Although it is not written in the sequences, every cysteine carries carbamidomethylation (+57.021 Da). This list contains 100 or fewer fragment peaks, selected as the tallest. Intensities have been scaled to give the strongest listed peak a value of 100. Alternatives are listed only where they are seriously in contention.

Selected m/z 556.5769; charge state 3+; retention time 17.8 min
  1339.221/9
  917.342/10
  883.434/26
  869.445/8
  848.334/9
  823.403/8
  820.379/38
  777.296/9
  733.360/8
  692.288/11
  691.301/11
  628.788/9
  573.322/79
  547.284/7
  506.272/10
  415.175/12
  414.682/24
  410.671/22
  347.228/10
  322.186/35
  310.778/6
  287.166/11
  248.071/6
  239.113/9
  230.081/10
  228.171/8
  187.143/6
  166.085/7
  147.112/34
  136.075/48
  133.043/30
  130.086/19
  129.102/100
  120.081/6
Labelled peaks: {"y(1)-H2O": 129.10, "y(1)-NH3": 130.09, "immonium C(cam)": 133.04, "immonium Y": 136.08, "y(1)": 147.11, "int TH": 239.11, "int SC": 248.07, "y(5)(2+)": 287.17, "y(3)": 347.23, "y(5)": 573.32, "y(12)(2+)": 628.79, "y(6)": 733.36, "b(7)": 777.30, "y(7)": 820.38, "b(8)": 848.33, "b(9)-H2O": 917.34}
Peptide: YM[Oxidation]THGNGASCPESLK, probability 99%
PTMs: oxidation on M2
Theoretical neutral mass: 1666.7079 Da
Error: +0.6 ppm
Backbone bonds with an ion: 7 of 14
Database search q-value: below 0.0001
Precursor neutral mass: 1666.709 Da
Stretches of unproven order: Y1-T3, H4-G7, P11-E12, S13-L14

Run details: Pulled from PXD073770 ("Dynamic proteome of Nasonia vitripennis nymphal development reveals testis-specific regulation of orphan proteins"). The sample analysed here came from Nasonia vitripennis. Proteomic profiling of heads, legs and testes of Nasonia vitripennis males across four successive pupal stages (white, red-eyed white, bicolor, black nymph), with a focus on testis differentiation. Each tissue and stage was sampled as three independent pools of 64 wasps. Proteins were cut into peptides with trypsin. These spectra were measured on Q Exactive HF.